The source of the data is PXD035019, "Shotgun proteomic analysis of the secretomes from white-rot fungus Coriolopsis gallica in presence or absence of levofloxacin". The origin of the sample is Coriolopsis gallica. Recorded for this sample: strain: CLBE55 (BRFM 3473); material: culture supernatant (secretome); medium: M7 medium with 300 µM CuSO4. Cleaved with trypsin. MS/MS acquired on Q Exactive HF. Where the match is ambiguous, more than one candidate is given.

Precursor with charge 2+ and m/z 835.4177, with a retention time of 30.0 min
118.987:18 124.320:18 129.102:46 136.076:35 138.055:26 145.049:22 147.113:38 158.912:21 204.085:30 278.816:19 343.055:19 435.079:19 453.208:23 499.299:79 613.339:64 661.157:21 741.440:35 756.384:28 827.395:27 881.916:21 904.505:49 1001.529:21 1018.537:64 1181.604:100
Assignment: SAGSSVYNYKNPVQR
Conf.: 99%
Modifications: none
Chemical formula: C72H112N22O24
Calculated mass: 1668.8220 Da
Mass error: -0.7 ppm
Intensity explained: 56%
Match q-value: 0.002
Neutral mass: 1668.821 Da
Assignments:
136.08 immonium Y
499.30 y4
613.34 y5
741.44 y6
756.38 y13^2
904.51 y7
1001.53 y8-NH3
1018.54 y8
1181.60 y9